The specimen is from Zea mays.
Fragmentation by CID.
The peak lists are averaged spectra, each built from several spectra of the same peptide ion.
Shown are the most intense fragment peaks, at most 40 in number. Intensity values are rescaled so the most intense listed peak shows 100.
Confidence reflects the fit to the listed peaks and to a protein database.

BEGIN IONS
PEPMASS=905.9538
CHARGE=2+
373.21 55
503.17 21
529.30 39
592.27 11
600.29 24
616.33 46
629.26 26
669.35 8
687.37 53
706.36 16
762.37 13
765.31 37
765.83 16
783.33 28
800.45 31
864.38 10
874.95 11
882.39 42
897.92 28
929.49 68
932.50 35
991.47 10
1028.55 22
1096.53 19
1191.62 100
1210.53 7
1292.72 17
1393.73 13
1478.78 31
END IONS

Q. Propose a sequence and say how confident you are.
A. GM(ox)QSTVYVELASGVTPR, firm

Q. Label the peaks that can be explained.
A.
- y(3), 373.21
- b(5)-H2O, 503.17
- y(5), 529.30
- y(6), 616.33
- y(7)-H2O, 669.35
- y(7), 687.37
- b(7)-H2O, 765.31
- b(7), 783.33
- y(8), 800.45
- b(8)-H2O, 864.38
- b(8), 882.39
- y(9), 929.49
- y(10), 1028.55
- y(11), 1191.62
- y(14), 1478.78

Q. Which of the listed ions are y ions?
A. y3, y5, y6, y7, y8, y9, y10, y11 and y14.